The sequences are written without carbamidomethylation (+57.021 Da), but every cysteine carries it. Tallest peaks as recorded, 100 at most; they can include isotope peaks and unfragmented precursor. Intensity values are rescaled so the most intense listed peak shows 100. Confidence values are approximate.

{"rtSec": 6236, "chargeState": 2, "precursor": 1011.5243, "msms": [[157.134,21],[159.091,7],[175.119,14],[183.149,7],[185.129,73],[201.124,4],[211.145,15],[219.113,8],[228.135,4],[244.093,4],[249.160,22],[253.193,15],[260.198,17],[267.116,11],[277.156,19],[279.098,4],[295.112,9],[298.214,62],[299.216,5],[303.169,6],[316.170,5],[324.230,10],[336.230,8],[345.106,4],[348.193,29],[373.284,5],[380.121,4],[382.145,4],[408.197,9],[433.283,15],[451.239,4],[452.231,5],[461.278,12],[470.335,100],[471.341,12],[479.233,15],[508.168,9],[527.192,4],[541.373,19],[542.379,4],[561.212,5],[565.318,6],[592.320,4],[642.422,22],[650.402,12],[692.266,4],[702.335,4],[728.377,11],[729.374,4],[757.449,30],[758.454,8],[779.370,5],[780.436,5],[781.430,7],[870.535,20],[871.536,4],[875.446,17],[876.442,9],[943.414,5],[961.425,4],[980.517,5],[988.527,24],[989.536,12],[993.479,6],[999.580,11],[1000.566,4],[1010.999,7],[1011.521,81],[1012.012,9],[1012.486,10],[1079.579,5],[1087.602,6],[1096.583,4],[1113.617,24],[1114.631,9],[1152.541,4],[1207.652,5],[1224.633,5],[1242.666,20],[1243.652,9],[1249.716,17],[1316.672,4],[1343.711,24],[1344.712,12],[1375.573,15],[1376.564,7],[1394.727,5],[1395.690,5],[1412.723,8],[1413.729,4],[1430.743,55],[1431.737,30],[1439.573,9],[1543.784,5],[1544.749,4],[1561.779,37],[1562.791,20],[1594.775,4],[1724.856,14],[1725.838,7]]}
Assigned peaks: 260.198 (y(2)), 373.284 (y(3)), 470.335 (y(4)), 541.373 (y(5)), 642.422 (y(6)), 757.449 (y(7)), 870.535 (y(8)), 999.580 (y(9)), 1113.617 (y(10)), 1242.666 (y(11)), 1343.711 (y(12)), 1430.743 (y(13)), 1561.779 (y(14)), 1724.856 (y(15)), 185.129 (b(2)), 298.214 (b(3)), 461.278 (b(4)), 592.320 (b(5)), 1412.723 (y(13)-H2O), 1543.784 (y(14)-H2O), 1544.749 (y(14)-NH3), 157.134 (a(2)), 433.283 (a(4)), 183.149 (internal PL-CO), 211.145 (internal PL), 244.093 (internal EN), 249.160 (internal LY-CO), 267.116 (internal YM-CO), 277.156 (internal LY), 295.112 (internal YM), 324.230 (internal PLI), 348.193 (internal ALY), 382.145 (internal YMS), 408.197 (internal LYM), 479.233 (internal ALYM), 299.216 (b(3) iso1), 471.341 (y(4) iso1), 542.379 (y(5) iso1), 758.454 (y(7) iso1), 871.536 (y(8) iso1), 1344.712 (y(12) iso1), 1413.729 (y(13)-H2O iso1), 1431.737 (y(13) iso1), 1562.791 (y(14) iso1)
Call: IALYMSTENEIDTAPLIK (confidence 0.99)
Mods: none
Calculated monoisotopic mass: 2021.0391 Da
Mass error: -2.5 ppm
Bonds covered: 15 of 17
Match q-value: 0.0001
Source protein: 5-formyltetrahydrofolate cyclo-ligase (A0A8R2M4S6)
Organism: Bombyx mori
Neutral mass: 2021.034 Da
Order not shown by the fragments: I1-A2, I17-K18

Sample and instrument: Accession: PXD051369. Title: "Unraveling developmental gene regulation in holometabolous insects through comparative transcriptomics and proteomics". The specimen is from Bombyx mori. Sample details: material: whole animal; time: pupa, day 3 post-pupation; stage: pupa. The digestion used trypsin. Spectra were acquired by HCD fragmentation; the instrument was Orbitrap Exploris 480.